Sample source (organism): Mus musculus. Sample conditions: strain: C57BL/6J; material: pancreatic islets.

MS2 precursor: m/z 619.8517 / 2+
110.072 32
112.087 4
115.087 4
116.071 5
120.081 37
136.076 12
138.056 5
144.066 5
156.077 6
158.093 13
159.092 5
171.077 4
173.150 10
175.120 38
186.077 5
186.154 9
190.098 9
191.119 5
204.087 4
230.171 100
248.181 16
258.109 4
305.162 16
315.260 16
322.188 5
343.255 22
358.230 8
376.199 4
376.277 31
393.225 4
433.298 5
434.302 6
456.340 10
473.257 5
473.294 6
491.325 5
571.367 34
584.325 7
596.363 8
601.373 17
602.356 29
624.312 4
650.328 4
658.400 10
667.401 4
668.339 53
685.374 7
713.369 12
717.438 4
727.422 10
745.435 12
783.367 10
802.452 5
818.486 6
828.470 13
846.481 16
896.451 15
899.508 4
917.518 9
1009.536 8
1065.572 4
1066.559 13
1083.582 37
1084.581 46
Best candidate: (tmt)-LLN(deam)SSTAFR
How sure: high
Next best: n/a
PTMs: a TMT 6/10/11-plex tag on the N-terminus and deamidation on N3
Elemental formula: C52[13C]4H92N13[15N]O17
Backbone bonds with an ion: 8 of 8
Protein match: Extracellular calcium-sensing receptor (Casr, Q9QY96)
Residues: 384-392
Protein's organism: Mus musculus
Order not fixed by the main ion series: none
Peaks accounted for: Imm-R-NH3 at 112.087, Imm-F at 120.081, y1-NH3 at 158.093, y1 at 175.120, whole tag at 230.171, y2-NH3 at 305.162, a1 at 315.260, y2 at 322.188, b1 at 343.255, y3-NH3 at 376.199, y3 at 393.225, b2 at 456.340, b3 at 571.367, y6-H2O at 650.328, b4 at 658.400, y6 at 668.339, a5 at 717.438, b5-H2O at 727.422, b5 at 745.435, y7 at 783.367, a6 at 818.486, b6-H2O at 828.470, b6 at 846.481, y8 at 896.451, b7-H2O at 899.508, b7 at 917.518